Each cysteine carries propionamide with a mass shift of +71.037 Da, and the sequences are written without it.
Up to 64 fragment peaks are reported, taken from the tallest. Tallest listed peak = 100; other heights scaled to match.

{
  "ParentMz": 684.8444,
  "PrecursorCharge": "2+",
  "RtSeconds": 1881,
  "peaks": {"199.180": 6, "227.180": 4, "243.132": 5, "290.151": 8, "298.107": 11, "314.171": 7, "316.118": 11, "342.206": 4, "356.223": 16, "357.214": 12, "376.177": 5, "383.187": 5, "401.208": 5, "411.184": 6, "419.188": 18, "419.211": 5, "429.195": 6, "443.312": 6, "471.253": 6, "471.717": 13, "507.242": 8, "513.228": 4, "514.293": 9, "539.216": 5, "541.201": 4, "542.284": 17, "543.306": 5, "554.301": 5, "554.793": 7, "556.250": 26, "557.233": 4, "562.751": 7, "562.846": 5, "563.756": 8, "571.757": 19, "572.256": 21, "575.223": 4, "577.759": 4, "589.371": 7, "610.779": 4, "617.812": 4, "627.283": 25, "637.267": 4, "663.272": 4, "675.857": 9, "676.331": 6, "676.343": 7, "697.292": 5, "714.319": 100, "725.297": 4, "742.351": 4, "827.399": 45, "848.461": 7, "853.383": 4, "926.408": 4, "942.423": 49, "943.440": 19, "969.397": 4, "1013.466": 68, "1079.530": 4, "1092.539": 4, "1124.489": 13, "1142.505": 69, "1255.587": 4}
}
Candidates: {"LLEADISAHEDR": 0.99}
Backbone bonds with an ion: 10 of 11 | Protein: Spectrin alpha chain, non-erythrocytic 1 (SPTAN1, Q13813) | Position in protein: 1702-1713 | Measured neutral mass: 1367.674 Da | Specificity: one end was not made by the enzyme | Order taken from the database: D11-R12
Fragment matches:
290.15: y2
419.19: y3
556.25: y4
627.28: y5
714.32: y6
827.40: y7
942.42: y8
471.72: y8(2+)
1013.47: y9
507.24: y9(2+)
1142.51: y10
571.76: y10(2+)
1255.59: y11
356.22: b3
542.28: b5
1079.53: b10
539.22: y4-NH3
697.29: y6-NH3
1124.49: y10-H2O
562.75: y10-H2O(2+)
199.18: a2
676.33: precursor-NH3(2+)
243.13: LE internal
314.17: LEA internal
429.20: LEAD internal
572.26: y10(2+) 13C

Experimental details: The material is from Homo sapiens. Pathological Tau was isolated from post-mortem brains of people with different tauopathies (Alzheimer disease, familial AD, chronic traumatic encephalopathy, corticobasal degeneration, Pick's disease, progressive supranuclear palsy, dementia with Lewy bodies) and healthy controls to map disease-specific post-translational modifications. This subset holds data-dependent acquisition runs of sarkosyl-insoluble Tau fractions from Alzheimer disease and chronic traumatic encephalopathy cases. Recorded for this sample: material: cerebral cortex; clinical group: chronic traumatic encephalopathy; extract: sarkosyl-insoluble fraction. Proteolysis was carried out with trypsin. Which instrument? timsTOF Pro.